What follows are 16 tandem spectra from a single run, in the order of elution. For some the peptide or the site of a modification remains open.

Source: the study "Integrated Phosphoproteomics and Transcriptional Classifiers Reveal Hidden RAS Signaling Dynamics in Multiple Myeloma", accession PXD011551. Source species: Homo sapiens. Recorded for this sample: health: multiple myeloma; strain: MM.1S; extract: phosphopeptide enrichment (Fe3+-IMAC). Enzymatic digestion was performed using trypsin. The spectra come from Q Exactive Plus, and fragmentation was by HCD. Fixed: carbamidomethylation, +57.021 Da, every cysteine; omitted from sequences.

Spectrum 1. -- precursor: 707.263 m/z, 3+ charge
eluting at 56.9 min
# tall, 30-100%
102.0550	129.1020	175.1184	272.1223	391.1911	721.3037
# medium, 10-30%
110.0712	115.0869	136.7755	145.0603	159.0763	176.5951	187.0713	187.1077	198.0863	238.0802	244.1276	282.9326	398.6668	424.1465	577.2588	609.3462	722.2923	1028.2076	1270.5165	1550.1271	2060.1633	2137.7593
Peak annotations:
y1 175.1184
y7 721.3037
Imm-E 102.0550
y3 391.1911
b3 272.1223
y5 577.2588
a2 145.0603
a3 244.1276
Match: GDVEGSQS(ph)QDEGEGSGESER picked at isotope +1
Assignment confidence: 0.45
Lower-ranked matches: GDVEGS(ph)QSQDEGEGSGESER picked at isotope +1, probability 0.40
Protein: Structural maintenance of chromosomes protein 3 (SMC3, Q9UQE7) | Organism: Homo sapiens | Observed mass: 2118.767 Da (M+1 peak)

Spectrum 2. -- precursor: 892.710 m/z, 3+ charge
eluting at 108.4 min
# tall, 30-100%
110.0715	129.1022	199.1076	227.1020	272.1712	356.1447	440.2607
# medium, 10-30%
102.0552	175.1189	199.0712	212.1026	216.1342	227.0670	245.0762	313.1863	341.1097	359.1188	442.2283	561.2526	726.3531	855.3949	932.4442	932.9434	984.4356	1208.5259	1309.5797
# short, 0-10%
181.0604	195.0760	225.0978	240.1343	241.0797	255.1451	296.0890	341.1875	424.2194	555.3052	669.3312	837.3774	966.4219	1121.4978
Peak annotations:
y2 272.1712
y4-H3PO4 440.2607
int PE 227.1020
Imm-H 110.0715
int PEE 356.1447
int PE-CO 199.1076
y1 175.1189
y9-H3PO4 855.3949
y8-H3PO4 726.3531
y10-H3PO4 984.4356
b2-H2O 227.0670
b2 245.0762
y18-H3PO4++ M+1 932.9434
b3-H2O 341.1097
int PSK 313.1863
int EPSK 442.2283
int SK 216.1342
y13-H3PO4 1309.5797
b3 359.1188
y12-H3PO4 1208.5259
y18-H3PO4++ 932.4442
a1 102.0552
y11-H3PO4++ 561.2526
int NP 212.1026
y11-H3PO4 1121.4978
y2-NH3 255.1451
int SH 225.0978
y7-H3PO4 669.3312
y3-H3PO4 341.1875
Match: EDNPEEPSKEITSHEEGGGDVS(ph)PR picked at isotope +1
Assignment confidence: 0.98
Lower-ranked matches: none
Calculated monoisotopic mass: 2674.1032 Da | Protein: Isoform 3 of Ligand-dependent corepressor (LCOR, Q96JN0-3) | Organism: Homo sapiens | Observed mass: 2675.108 Da (M+1 peak)

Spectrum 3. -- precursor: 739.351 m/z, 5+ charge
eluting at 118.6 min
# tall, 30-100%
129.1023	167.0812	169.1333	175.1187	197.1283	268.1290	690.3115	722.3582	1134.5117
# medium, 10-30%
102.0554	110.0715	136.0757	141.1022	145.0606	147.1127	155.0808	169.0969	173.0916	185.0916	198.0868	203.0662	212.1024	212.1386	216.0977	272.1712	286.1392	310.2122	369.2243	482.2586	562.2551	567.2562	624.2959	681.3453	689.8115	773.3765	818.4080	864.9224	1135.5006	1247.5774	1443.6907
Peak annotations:
y1-H2O 129.1023
y6 690.3115
y11 1134.5117
int PST-H2O 268.1290
y14++ 722.3582
y17++ 864.9224
b13++ 689.8115
Imm-H 110.0715
y7 818.4080
Imm-E 102.0554
int PST 286.1392
y12 1247.5774
y12++ 624.2959
y14 1443.6907
y1 147.1127
int PSTPV 482.2586
b2-H2O 212.1386
int PVI 310.2122
int GPG 212.1024
Match: KTSIKSHMSGS(ph)PGPGGSNTAPSTPVIGGSDKPGMEEK picked at isotope +2
Assignment confidence: 0.35
Lower-ranked matches: KTSIKS(ph)HMSGSPGPGGSNTAPSTPVIGGSDKPGMEEK picked at isotope +2, probability 0.05; KTSIKSHMS(ph)GSPGPGGSNTAPSTPVIGGSDKPGMEEK picked at isotope +2, probability 0.05; KTS(ph)IKSHMSGSPGPGGSNTAPSTPVIGGSDKPGMEEK picked at isotope +2, probability 0.05
Observed mass: 3691.719 Da (M+2 peak)

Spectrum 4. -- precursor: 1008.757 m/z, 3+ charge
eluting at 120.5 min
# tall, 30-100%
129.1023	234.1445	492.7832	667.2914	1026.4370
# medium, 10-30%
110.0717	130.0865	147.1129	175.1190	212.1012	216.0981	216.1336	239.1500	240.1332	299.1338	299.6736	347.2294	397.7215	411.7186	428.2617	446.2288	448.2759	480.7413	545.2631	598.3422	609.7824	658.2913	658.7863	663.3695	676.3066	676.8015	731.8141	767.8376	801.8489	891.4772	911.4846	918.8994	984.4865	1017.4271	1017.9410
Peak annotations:
y1-H2O 129.1023
y2 234.1445
b5 598.3422
y1 147.1129
y2-H2O 216.1336
b7++ 411.7186
b8-H3PO4++ 446.2288
y4 448.2759
b12-H3PO4++ 676.3066
y8 891.4772
y1-NH3 130.0865
y3 347.2294
Imm-H 110.0717
y6 663.3695
b5++ 299.6736
Match: RGLRDSHS(ph)SEEDEAS(ph)SQTDLSQTISK picked at isotope +1
Assignment confidence: 0.25
Lower-ranked matches: RGLRDSHS(ph)SEEDEASS(ph)QTDLSQTISK picked at isotope +1, probability 0.20; RGLRDSHS(ph)SEEDEASSQT(ph)DLSQTISK picked at isotope +1, probability 0.10; RGLRDS(ph)HSSEEDEAS(ph)SQTDLSQTISK picked at isotope +1, probability 0.05
Observed mass: 3023.249 Da (M+1 peak)

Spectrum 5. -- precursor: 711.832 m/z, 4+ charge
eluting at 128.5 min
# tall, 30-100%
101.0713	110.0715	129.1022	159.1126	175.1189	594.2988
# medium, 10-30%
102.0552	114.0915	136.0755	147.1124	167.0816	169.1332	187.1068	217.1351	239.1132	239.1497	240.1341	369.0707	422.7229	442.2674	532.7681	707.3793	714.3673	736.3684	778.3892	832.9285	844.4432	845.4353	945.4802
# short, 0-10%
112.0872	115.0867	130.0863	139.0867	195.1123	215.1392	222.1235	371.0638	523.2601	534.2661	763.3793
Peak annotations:
a2 159.1126
Imm-H 110.0715
y1 175.1189
y5 594.2988
Imm-Q 101.0713
y6 707.3793
y7 844.4432
Imm-Y 136.0755
Imm-E 102.0552
b2 187.1068
y8 945.4802
y7++ 422.7229
int TH 239.1132
y9-H2O++ 532.7681
y12++ 714.3673
y4 523.2601
Imm-R-NH3 112.0872
Match: SVQKGELSRS(ph)PS(ph)PFTHTHLAQGYR picked at isotope +1
Assignment confidence: 0.50
Lower-ranked matches: SVQKGELS(ph)RSPS(ph)PFTHTHLAQGYR picked at isotope +1, probability 0.15; SVQKGELS(ph)RS(ph)PSPFTHTHLAQGYR picked at isotope +1, probability 0.15
Observed mass: 2843.299 Da (M+1 peak)

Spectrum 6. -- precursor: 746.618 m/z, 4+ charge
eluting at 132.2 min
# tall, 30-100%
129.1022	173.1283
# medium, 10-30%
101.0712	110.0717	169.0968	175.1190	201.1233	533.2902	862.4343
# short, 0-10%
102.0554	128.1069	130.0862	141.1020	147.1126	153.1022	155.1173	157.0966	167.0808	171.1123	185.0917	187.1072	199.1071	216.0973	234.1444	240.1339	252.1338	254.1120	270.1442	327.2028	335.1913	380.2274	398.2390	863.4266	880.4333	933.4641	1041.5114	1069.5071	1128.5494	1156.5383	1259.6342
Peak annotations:
a2 173.1283
y1-H2O 129.1022
b2 201.1233
int AP 169.0968
y8-H3PO4 862.4343
y5 533.2902
y1 147.1126
int SP-CO 157.0966
int AP-CO 141.1020
int TP-CO 171.1123
int SP 185.0917
y1-NH3 130.0862
int SP-H2O 167.0808
int TP 199.1071
b3-H2O 270.1442
y9-H3PO4 933.4641
y2 234.1444
int PTKA 398.2390
int VS 187.1072
y3 335.1913
int APA 240.1339
int PTK 327.2028
Match: TVSPSTIRDGPSSAPATPTKAPYS(ph)PTTSK picked at isotope +1
Assignment confidence: 0.40
Lower-ranked matches: TVS(ph)PSTIRDGPSSAPATPTKAPYSPTTSK picked at isotope +1, probability 0.30; TVSPSTIRDGPSSAPAT(ph)PTKAPYSPTTSK picked at isotope +1, probability 0.10
Observed mass: 2982.443 Da (M+1 peak)

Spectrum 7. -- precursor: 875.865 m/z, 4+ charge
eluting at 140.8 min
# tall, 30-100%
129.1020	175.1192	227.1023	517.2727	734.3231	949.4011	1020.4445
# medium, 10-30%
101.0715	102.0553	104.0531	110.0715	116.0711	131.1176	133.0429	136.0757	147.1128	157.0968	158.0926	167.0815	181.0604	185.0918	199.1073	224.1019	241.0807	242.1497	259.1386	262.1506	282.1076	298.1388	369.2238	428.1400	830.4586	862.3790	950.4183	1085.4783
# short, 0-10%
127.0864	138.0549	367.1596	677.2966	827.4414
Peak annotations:
y5 517.2727
y7 734.3231
y9 949.4011
y1 175.1192
int PE 227.1023
y10 1020.4445
Imm-H 110.0715
int TP 199.1073
Imm-E 102.0553
Imm-Q 101.0715
y8 862.3790
y2 262.1506
y5++ 259.1386
int PS-CO 157.0968
int PS-H2O 167.0815
int PEA 298.1388
int PS 185.0918
y1-NH3 158.0926
b2 242.1497
b11 1085.4783
Imm-M 104.0531
Imm-C(cam) 133.0429
y6 677.2966
Match: LQGTSSHSADTPEAS(ph)LDSGEGPSGMASQGCPSASR picked at isotope +1
Assignment confidence: 0.35
Lower-ranked matches: LQGTSSHSADTPEASLDS(ph)GEGPSGMASQGCPSASR picked at isotope +1, probability 0.20; LQGTSSHSADTPEASLDSGEGPS(ph)GMASQGCPSASR picked at isotope +1, probability 0.15; LQGTSSHSADT(ph)PEASLDSGEGPSGMASQGCPSASR picked at isotope +1, probability 0.05
Observed mass: 3499.431 Da (M+1 peak)

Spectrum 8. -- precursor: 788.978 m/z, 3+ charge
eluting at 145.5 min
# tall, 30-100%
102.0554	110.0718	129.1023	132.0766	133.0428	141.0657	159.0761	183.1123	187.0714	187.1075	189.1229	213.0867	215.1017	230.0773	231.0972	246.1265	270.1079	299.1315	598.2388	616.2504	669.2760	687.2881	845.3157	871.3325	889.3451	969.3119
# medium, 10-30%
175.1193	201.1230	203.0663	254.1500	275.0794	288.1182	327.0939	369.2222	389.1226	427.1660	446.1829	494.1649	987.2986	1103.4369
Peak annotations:
a1 102.0554
y2 189.1229
b8-H3PO4 889.3451
Imm-C(cam) 133.0428
b8-H2O 969.3119
int GTE-H2O 270.1079
b5-H3PO4 616.2504
b6-H3PO4 687.2881
int GTE 288.1182
b3 446.1829
b8++ 494.1649
b10-H3PO4 1103.4369
int NNC 389.1226
Match: ECRTS(ph)ASDVDADNNCLGTEVA picked at isotope +1
Assignment confidence: 0.50
Lower-ranked matches: ECRT(ph)SASDVDADNNCLGTEVA picked at isotope +1, probability 0.25
Observed mass: 2363.912 Da (M+1 peak)

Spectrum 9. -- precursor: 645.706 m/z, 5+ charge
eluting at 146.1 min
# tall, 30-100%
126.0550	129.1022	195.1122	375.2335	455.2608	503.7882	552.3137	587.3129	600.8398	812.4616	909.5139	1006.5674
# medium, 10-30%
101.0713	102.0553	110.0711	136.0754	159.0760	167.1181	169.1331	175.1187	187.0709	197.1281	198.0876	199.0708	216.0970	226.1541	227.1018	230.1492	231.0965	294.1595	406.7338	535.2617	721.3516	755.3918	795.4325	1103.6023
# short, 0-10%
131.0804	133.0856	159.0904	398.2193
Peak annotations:
y8++ 455.2608
y9++ 503.7882
y10++ 552.3137
y5 587.3129
y8 909.5139
y9 1006.5674
y7 812.4616
y3 375.2335
int PP 195.1122
y11++ 600.8398
Imm-E 102.0553
int AD 187.0709
b2 230.1492
int AD-CO 159.0760
int PP-CO 167.1181
y1 175.1187
int PK 226.1541
Imm-Q 101.0713
int TE 231.0965
y7++ 406.7338
y5++ 294.1595
y7-NH3 795.4325
int EP 227.1018
int SQ 216.0970
int SQ-H2O 198.0876
y7-NH3++ 398.2193
Match: TKSKGS(ph)LEITESQS(ph)ADAEPPPPPKPDLSR picked at isotope +2
Assignment confidence: 0.10
Lower-ranked matches: TKS(ph)KGSLEITESQS(ph)ADAEPPPPPKPDLSR picked at isotope +2, probability 0.10; TKSKGS(ph)LEITES(ph)QSADAEPPPPPKPDLSR picked at isotope +2, probability 0.10; TKS(ph)KGSLEITES(ph)QSADAEPPPPPKPDLSR picked at isotope +2, probability 0.10
Observed mass: 3223.494 Da (M+2 peak)

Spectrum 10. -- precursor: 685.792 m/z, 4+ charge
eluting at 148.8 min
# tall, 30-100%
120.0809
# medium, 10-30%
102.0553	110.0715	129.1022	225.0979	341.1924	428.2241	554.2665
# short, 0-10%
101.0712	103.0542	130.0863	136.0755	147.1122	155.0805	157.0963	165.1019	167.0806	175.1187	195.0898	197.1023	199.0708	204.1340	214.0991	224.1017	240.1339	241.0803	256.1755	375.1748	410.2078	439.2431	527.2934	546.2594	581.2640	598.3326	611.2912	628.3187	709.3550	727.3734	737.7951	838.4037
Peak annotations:
b2-NH3++ 120.0809
y1-H2O 129.1022
Imm-H 110.0715
y4 428.2241
y3 341.1924
b5-H2O 554.2665
int SH 225.0979
Imm-E 102.0553
y2 204.1340
Imm-Q 101.0712
y7 727.3734
y6 598.3326
y5 527.2934
y8-NH3 838.4037
b4-H2O 439.2431
b2 256.1755
b6-H2O 611.2912
y1-NH3 130.0863
int SH-CO 197.1023
y1 147.1122
int PG 155.0805
y7-H2O 709.3550
Match: RVNSN(deam)GKES(ph)PGS(ph)SEFFQEAVSHGK picked at isotope +1
Assignment confidence: 0.45
Lower-ranked matches: RVNSNGKES(ph)PGS(ph)SEFFQ(deam)EAVSHGK picked at isotope +1, probability 0.25; RVNSNGKES(ph)PGSS(ph)EFFQEAVSHGK picked at isotope +2, probability 0.10; RVNSNGKES(ph)PGS(ph)SEFFQEAVSHGK picked at isotope +2, probability 0.05
Protein: Mesoderm induction early response protein 1 (MIER1, Q8N108) | Organism: Homo sapiens | Observed mass: 2739.139 Da (M+1 peak)

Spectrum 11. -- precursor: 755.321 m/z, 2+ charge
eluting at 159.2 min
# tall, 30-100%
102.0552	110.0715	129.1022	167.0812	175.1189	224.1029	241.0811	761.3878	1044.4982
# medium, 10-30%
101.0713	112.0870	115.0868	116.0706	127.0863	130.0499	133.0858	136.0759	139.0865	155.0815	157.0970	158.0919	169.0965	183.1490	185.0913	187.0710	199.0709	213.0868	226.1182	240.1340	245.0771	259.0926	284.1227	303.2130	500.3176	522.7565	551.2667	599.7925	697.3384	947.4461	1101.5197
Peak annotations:
y1 175.1189
Imm-E 102.0552
y8 761.3878
y11 1044.4982
y2 303.2130
y13++ 599.7925
y11++ 522.7565
y1-NH3 158.0919
Imm-R-NH3 112.0870
y12++ 551.2667
y10 947.4461
int PGE 284.1227
y12 1101.5197
Match: SGS(ph)PGPGEGSAGGEKR
Assignment confidence: 0.45
Lower-ranked matches: S(ph)GSPGPGEGSAGGEKR, probability 0.45
Protein: Transcription intermediary factor 1-beta (TRIM28, Q13263) | Organism: Homo sapiens | Observed mass: 1508.627 Da

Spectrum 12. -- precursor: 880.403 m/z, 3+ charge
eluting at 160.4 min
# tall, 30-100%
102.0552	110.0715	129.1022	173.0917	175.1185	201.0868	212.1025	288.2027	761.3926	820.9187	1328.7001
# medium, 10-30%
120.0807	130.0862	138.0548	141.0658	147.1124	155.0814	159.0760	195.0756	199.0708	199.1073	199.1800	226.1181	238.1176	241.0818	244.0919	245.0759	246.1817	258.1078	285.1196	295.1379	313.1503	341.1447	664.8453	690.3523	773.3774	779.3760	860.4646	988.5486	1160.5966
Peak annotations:
a2 173.0917
y12 1328.7001
b2 201.0868
y6 761.3926
y1 175.1185
Imm-E 102.0552
y2 288.2027
int PGG 212.1025
y16++ 820.9187
int PG 155.0814
y12++ 664.8453
y7 860.4646
y8 988.5486
int SA 159.0760
y5 690.3523
int PGGT 313.1503
y10 1160.5966
b3 258.1078
int PAG 226.1181
int PAGD 341.1447
int TP 199.1073
int AGD 244.0919
int SA-H2O 141.0658
Match: AEGDSAGTAGT(ph)PGGTPAGDKVASWELR picked at isotope +1
Assignment confidence: 0.55
Lower-ranked matches: AEGDS(ph)AGTAGTPGGTPAGDKVASWELR picked at isotope +1, probability 0.20; AEGDSAGT(ph)AGTPGGTPAGDKVASWELR picked at isotope +1, probability 0.15
Protein: SWI/SNF-related matrix-associated actin-dependent regulator of chromatin subfamily D member 2 (SMARCD2, Q92925) | Organism: Homo sapiens | Observed mass: 2638.187 Da (M+1 peak)

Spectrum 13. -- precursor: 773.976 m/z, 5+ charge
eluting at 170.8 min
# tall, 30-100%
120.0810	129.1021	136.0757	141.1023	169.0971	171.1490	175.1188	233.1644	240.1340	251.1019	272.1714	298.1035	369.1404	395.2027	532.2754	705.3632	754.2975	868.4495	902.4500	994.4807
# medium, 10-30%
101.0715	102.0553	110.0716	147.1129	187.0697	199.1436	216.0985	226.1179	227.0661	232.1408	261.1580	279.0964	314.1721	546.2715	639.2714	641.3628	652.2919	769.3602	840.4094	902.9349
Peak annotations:
Imm-F 120.0810
y1-H2O 129.1021
a2 233.1644
y6 705.3632
y18++ 902.4500
y6-CH4SO 641.3628
b2 261.1580
Imm-E 102.0553
y1 147.1129
Match: IFPPETSASVAAT(ph)PPPSTASAPAAVNSSASADKPLSNM(ox)K picked at isotope +2
Assignment confidence: 0.20
Lower-ranked matches: IFPPETSAS(ph)VAATPPPSTASAPAAVNSSASADKPLSNM(ox)K picked at isotope +2, probability 0.10; IFPPETS(ph)ASVAATPPPSTASAPAAVNSSASADKPLSNM(ox)K picked at isotope +2, probability 0.10
Observed mass: 3864.844 Da (M+2 peak)

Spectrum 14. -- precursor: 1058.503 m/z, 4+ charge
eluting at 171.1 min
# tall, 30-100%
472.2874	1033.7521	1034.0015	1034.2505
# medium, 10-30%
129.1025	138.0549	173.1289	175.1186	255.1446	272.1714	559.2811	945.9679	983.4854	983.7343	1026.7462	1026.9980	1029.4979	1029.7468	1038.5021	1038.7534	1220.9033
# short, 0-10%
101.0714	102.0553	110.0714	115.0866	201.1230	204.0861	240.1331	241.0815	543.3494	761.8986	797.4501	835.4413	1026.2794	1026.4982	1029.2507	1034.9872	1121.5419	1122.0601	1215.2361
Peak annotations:
precursor-H3PO4++++ M+2 1034.2505
precursor-H3PO4++++ M+1 1034.0015
y4 472.2874
precursor-H3PO4++++ 1033.7521
y2 272.1714
y1 175.1186
y2-NH3 255.1446
b18-H3PO4++ 945.9679
b5 559.2811
y7 797.4501
y20++ 1121.5419
Imm-E 102.0553
Imm-Q 101.0714
b33+++ 1215.2361
y15++ 835.4413
Match: SDSIRPALNS(ph)PVERPSSDQEEGETSAQTERVPLDLSPR picked at isotope +1
Assignment confidence: 0.30
Lower-ranked matches: SDSIRPALNSPVERPS(ph)SDQEEGETSAQTERVPLDLSPR picked at isotope +1, probability 0.15; SDSIRPALNSPVERPSS(ph)DQEEGETSAQTERVPLDLSPR picked at isotope +1, probability 0.15
Observed mass: 4229.983 Da (M+1 peak)

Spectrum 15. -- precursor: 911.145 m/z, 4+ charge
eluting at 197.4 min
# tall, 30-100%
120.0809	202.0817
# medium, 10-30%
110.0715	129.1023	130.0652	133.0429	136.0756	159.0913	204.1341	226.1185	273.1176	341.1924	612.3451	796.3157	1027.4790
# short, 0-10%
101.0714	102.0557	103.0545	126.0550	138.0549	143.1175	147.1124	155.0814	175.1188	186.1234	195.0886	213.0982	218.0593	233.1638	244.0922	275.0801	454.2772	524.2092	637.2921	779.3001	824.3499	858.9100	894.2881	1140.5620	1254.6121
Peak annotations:
Imm-F 120.0809
b2 202.0817
y3 341.1924
Imm-H 110.0715
y10 1027.4790
Imm-W 159.0913
y1-H2O 129.1023
Imm-C(cam) 133.0429
y2 204.1341
y6 612.3451
b3 273.1176
b8-H3PO4 796.3157
Imm-Q 101.0714
y11 1140.5620
int HG 195.0886
y4 454.2772
Imm-E 102.0557
y12 1254.6121
y1 147.1124
y2-H2O 186.1234
int CGG 275.0801
int EN 244.0922
int CG 218.0593
Match: SNAPS(ph)ENNLAFLCGGSGDQAEWNLGQDDSALHGK picked at isotope +2
Assignment confidence: 0.80
Lower-ranked matches: SNAPSENNLAFLCGGS(ph)GDQAEWNLGQDDSALHGK picked at isotope +2, probability 0.10
Protein: DENN domain-containing protein 1B (DENND1B, Q6P3S1) | Organism: Homo sapiens | Observed mass: 3640.551 Da (M+2 peak)

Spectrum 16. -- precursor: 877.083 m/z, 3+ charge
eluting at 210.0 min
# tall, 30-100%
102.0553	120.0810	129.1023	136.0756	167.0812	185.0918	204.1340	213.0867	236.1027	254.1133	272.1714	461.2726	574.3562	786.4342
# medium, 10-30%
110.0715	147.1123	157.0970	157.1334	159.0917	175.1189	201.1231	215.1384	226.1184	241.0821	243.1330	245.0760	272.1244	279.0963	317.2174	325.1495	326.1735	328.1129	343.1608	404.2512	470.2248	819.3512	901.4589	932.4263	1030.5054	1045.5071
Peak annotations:
y8 786.4342
int PSS-H2O 254.1133
Imm-Y 136.0756
y6 574.3562
y2 204.1340
y5 461.2726
y1-H2O 129.1023
Imm-E 102.0553
y9 901.4589
int PSSA 343.1608
y10 1030.5054
b2 279.0963
b8-H3PO4 819.3512
b9-H3PO4 932.4263
y3 317.2174
y1 147.1123
int DPD 328.1129
int PSS 272.1244
y4 404.2512
b10-H3PO4 1045.5071
int PDL 326.1735
int PDLGS 470.2248
Match: YDLES(ph)ASAILPSSAIEDPDLGSLGK picked at isotope +1
Assignment confidence: 0.50
Lower-ranked matches: YDLESAS(ph)AILPSSAIEDPDLGSLGK picked at isotope +1, probability 0.40; YDLESASAILPSS(ph)AIEDPDLGSLGK picked at isotope +1, probability 0.05
Protein: Rab11 family-interacting protein 5 (RAB11FIP5, Q9BXF6) | Organism: Homo sapiens | Observed mass: 2628.227 Da (M+1 peak)